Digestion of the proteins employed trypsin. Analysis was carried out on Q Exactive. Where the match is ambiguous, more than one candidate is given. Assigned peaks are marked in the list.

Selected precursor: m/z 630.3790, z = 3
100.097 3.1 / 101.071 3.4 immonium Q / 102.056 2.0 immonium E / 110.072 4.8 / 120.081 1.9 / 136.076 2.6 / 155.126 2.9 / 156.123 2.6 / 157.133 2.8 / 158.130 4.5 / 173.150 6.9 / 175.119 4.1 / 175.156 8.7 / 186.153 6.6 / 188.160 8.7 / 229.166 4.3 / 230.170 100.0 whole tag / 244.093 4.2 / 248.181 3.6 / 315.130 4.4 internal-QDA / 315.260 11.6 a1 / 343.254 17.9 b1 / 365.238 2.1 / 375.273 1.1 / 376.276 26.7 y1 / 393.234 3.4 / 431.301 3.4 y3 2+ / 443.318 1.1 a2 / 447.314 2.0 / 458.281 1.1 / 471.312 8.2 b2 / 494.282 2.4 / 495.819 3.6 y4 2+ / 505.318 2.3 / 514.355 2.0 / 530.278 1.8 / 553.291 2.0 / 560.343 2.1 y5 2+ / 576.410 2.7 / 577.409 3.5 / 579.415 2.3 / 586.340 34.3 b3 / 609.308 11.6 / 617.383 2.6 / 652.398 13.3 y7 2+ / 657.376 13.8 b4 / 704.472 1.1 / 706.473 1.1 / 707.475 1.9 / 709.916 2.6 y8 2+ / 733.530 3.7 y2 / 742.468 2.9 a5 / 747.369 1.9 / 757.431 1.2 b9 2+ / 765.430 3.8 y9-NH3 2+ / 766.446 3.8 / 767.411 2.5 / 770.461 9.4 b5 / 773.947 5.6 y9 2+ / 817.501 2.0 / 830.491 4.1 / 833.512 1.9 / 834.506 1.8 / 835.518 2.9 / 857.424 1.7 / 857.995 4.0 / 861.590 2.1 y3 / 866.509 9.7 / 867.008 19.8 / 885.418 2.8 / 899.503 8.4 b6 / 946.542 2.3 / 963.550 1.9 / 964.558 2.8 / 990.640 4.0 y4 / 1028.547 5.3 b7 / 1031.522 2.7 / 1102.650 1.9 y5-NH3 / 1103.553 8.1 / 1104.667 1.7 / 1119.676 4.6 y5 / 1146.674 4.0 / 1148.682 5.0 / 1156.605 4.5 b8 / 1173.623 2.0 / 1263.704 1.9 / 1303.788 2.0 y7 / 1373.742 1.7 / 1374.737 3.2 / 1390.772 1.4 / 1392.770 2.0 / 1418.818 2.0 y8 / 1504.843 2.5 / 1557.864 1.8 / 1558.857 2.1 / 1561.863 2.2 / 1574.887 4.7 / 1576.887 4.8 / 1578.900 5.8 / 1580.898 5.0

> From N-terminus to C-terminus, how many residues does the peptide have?
Length: 10 residues.

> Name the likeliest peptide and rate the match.
  (tmt)-LQDALEEQK(tmt)K(tmt): almost certain, 99%